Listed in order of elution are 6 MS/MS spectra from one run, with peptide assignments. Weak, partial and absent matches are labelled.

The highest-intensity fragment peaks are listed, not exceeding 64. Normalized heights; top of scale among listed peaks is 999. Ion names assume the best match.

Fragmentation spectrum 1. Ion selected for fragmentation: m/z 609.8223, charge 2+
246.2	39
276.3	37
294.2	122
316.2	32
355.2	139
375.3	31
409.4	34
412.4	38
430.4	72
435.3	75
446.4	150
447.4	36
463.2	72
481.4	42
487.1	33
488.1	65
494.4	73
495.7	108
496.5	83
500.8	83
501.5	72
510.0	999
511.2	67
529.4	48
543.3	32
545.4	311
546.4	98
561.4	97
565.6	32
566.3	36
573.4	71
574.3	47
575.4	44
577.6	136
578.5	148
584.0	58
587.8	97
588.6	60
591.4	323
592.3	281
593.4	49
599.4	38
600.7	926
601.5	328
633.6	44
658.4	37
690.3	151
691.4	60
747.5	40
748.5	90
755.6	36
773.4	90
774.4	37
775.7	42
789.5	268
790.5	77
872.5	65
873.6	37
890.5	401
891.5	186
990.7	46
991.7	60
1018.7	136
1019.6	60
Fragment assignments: 246.2 = y2 +AR | 446.4 = y4 +EA | 561.4 = y5 +D | 690.3 = y6 +E | 789.5 = y7 +V | 890.5 = y8 +T | 1018.7 = y9 +K | 510.0 = y9^2 | 430.4 = b4 | 529.4 = b5 +V | 658.4 = b6 +E | 773.4 = b7 +D | 543.3 = y5-H2O | 872.5 = y8-H2O | 500.8 = y9-H2O^2 | 412.4 = b4-H2O | 755.6 = b7-H2O | 600.7 = precursor-H2O^2 | 447.4 = y4 iso1 | 691.4 = y6 iso1 | 774.4 = b7 iso1 | 790.5 = y7 iso1 | 891.5 = y8 iso1 | 1019.6 = y9 iso1
Best match: TVKTVEDEAAR
Certainty: confident
Lower-ranked matches: n/a
Cleavages seen: 7 of 10
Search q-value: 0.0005

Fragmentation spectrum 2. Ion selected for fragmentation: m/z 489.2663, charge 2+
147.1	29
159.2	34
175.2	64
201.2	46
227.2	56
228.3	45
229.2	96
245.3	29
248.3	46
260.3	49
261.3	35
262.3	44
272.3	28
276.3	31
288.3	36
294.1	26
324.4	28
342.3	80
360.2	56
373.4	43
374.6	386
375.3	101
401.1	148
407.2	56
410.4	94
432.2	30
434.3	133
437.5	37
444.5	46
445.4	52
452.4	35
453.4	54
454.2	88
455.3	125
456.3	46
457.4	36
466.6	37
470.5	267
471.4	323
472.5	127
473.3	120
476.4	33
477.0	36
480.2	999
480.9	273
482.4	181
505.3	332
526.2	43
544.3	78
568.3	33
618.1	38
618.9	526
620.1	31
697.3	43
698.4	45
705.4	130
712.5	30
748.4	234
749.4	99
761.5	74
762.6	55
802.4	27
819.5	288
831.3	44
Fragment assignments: 147.1 = y1 +K | 248.3 = y2 +T | 434.3 = y4 +SV | 505.3 = y5 +A | 705.4 = y7 +SL | 819.5 = y8 +N | 410.4 = y8^2 | 159.2 = b2 +SA | 360.2 = b4 +NS | 544.3 = b6 +LA | 802.4 = y8-NH3 | 455.3 = b5-H2O | 526.2 = b6-H2O | 712.5 = b8-H2O | 480.2 = precursor-H2O^2
Best match: SANSLASVTK
Certainty: confident
Lower-ranked matches: n/a
Cleavages seen: 7 of 9
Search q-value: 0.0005
Taxon: Magallana gigas

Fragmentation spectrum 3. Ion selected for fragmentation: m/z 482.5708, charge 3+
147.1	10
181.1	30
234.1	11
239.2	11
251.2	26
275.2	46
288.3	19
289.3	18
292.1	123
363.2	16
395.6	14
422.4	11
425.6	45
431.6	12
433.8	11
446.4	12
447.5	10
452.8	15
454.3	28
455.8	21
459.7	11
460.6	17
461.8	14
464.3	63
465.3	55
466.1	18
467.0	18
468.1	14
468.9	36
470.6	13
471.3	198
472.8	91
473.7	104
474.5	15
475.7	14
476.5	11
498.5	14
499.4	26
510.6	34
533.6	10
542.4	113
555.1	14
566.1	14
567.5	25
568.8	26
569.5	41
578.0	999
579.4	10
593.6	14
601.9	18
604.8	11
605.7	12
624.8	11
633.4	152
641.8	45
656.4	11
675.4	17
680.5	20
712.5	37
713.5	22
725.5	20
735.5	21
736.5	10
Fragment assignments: 499.4 = y5 | 468.9 = y8^2 +WNH | 542.4 = y9^2 +F | 578.0 = y10^2 +A | 292.1 = b2 +YQ | 275.2 = b2-NH3
Best match: YQAFWNHPTGPK
Certainty: confident
Lower-ranked matches: n/a
Cleavages seen: 4 of 11
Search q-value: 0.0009
Taxon: Magallana gigas

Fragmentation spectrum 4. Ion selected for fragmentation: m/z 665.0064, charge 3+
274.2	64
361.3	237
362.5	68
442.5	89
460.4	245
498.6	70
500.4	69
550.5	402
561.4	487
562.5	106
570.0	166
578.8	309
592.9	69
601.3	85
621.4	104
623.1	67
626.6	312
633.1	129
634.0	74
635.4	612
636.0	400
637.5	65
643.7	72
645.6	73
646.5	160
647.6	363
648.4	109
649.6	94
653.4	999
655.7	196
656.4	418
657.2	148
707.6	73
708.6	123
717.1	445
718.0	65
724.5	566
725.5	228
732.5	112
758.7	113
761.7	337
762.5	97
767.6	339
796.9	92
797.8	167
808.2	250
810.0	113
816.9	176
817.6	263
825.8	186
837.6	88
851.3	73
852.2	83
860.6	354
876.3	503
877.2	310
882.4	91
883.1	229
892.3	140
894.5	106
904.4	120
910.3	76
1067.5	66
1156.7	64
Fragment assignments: 274.2 = y2 +VR | 361.3 = y3 +S | 460.4 = y4 +V | 561.4 = y5 +T | 724.5 = y6 +Y | 837.6 = y7 +L | 894.5 = y8 +G | 498.6 = y9^2 +T | 442.5 = b8^2 | 550.5 = b10^2 +DT | 1156.7 = b11 +G | 578.8 = b11^2 | 635.4 = b12^2 +L | 717.1 = b13^2 +Y | 767.6 = b14^2 +T | 816.9 = b15^2 +V | 860.6 = b16^2 +S | 570.0 = b11-H2O^2 | 626.6 = b12-H2O^2 | 808.2 = b15-H2O^2 | 362.5 = y3 iso1 | 562.5 = y5 iso1 | 725.5 = y6 iso1
Best match: RPLTDDNADTGLYTVSVR
Certainty: confident
Lower-ranked matches: n/a
Cleavages seen: 9 of 17
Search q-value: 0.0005

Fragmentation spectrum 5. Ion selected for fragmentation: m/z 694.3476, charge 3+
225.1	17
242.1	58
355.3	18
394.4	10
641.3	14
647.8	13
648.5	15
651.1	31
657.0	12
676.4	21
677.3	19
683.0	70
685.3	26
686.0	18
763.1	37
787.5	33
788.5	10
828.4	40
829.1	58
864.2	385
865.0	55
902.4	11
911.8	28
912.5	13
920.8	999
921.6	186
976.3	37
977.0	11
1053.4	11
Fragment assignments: 787.5 = y7 | 763.1 = y13^2 | 828.4 = y14^2 +M | 864.2 = y15^2 +A | 920.8 = y16^2 +I | 242.1 = b2 +LQ | 788.5 = y7 iso1
Best match: LQIAMDESYKDPTNIQSK
Certainty: fairly confident
Lower-ranked matches: n/a
Cleavages seen: 5 of 17
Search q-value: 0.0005

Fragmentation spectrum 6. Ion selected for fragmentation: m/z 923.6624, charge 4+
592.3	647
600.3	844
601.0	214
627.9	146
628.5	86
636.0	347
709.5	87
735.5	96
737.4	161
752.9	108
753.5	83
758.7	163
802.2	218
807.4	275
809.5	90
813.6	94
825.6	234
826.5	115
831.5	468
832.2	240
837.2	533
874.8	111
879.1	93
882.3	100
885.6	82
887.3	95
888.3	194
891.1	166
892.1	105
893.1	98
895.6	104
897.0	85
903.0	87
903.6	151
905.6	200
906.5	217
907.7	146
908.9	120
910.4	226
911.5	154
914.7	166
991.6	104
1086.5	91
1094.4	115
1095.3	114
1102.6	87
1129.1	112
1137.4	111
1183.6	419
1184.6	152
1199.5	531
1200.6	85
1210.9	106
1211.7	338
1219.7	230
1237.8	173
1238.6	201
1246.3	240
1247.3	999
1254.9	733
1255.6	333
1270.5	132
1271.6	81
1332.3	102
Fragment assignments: 1102.6 = y9 | 1199.5 = y10 +P | 600.3 = y10^2 | 1270.5 = y11 +A | 636.0 = y11^2 | 1183.6 = y20^2 | 737.4 = b7 | 1211.7 = b21^2 | 1247.3 = b22^2 +A | 592.3 = b5-NH3 | 1200.6 = y10 iso1 | 1271.6 = y11 iso1
Best match: QSEYTGAPVM(+15.99)MDKQSLYNQSFAPGPYDNFSM(+15.99)R
Certainty: tentative
Lower-ranked matches: QSEYTGAPVMM(+15.99)DKQSLYNQSFAPGPYDNFSM(+15.99)R (tentative)
The fragments leave the site open.

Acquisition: organism=Magallana gigas. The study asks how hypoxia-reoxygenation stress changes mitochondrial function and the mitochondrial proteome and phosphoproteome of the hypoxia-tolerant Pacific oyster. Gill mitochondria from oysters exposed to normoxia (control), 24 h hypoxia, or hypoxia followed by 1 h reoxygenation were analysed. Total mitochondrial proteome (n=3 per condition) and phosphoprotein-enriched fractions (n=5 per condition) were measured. Recorded for this sample: material: gill mitochondria. Digested with trypsin. Acquired with CID fragmentation. Expect fragment mass errors of up to 0.5 m/z.